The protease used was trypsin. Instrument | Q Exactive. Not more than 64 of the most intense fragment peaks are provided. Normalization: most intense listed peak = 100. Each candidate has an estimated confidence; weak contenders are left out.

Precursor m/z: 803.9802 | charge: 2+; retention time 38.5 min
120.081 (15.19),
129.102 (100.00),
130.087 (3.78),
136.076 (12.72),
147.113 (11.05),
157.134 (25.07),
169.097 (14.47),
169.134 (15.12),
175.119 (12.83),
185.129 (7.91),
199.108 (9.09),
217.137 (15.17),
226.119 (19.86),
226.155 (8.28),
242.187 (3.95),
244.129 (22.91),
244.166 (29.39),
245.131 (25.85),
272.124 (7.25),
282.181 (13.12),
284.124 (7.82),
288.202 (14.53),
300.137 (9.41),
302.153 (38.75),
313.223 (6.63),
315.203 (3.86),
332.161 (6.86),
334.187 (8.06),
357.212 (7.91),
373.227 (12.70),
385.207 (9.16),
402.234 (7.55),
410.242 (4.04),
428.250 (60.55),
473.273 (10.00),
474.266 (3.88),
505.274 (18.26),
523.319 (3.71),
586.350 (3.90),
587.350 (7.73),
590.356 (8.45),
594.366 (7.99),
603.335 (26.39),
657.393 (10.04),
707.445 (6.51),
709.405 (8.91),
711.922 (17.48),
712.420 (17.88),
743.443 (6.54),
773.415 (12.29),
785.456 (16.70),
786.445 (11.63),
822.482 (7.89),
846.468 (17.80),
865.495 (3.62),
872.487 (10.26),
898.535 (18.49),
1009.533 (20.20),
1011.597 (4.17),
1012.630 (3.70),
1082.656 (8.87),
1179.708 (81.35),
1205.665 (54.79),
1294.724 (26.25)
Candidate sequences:
* AIKDPALLQALASAPK [confident]
Mods: none; Monoisotopic mass: 1605.9454 Da; Precursor error: +0.3 ppm; Intensity explained: 52%; Bond coverage: 13 of 15; Measured neutral mass: 1605.946 Da
Labelled peaks:
147.113	y1
244.166	y2
315.203	y3
402.234	y4
473.273	y5
586.350	y6
657.393	y7
785.456	y8
898.535	y9
1082.656	y11
1179.708	y12
590.356	y12^2
1294.724	y13
711.922	y14^2
185.129	b2
313.223	b3
428.250	b4
129.102	y1-H2O
130.087	y1-NH3
226.155	y2-H2O
385.207	y4-NH3
410.242	b4-H2O
594.366	b12-H2O^2
157.134	a2
282.181	int(PAL)
284.124	int(DPA)
357.212	int(IKD)
712.420	y14^2 iso1